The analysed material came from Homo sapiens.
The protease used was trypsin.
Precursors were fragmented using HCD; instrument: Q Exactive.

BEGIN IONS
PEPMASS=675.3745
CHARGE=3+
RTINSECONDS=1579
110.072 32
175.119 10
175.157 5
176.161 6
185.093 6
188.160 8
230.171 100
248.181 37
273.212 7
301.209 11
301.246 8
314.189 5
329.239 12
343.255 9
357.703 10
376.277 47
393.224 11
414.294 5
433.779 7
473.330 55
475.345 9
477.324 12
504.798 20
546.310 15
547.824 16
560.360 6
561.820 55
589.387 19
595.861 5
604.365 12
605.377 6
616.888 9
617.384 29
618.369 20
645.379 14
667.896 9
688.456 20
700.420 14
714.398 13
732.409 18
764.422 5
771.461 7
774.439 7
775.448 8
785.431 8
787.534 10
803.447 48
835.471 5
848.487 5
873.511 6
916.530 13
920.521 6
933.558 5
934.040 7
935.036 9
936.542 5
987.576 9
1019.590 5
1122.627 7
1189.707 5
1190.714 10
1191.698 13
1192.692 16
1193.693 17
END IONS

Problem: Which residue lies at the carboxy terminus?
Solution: The residue is lysine (K).

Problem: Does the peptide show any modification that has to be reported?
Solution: Yes, list a TMT 6/10/11-plex tag on the N-terminus, oxidation on M12 and a TMT 6/10/11-plex tag on K16.

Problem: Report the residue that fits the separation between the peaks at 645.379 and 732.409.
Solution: Difference 87.030, in line with serine (S) (residue mass 87.032).

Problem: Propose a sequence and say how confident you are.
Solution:
- (tmt)-SQTVSAIATTAM(ox)GSPK(tmt)	99%

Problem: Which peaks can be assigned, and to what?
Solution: 376.28 -> y(1), 473.33 -> y(2), 560.36 -> y(3), 617.38 -> y(4), 764.42 -> y(5), 546.31 -> b(3), 645.38 -> b(4), 732.41 -> b(5), 803.45 -> b(6), 916.53 -> b(7), 987.58 -> b(8), 700.42 -> y(5)-CH4SO, 771.46 -> y(6)-CH4SO, 714.40 -> b(5)-H2O, 785.43 -> b(6)-H2O, 775.45 -> a(6), 230.17 -> whole tag

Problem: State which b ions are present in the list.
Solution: b3, b4, b5, b6, b7 and b8.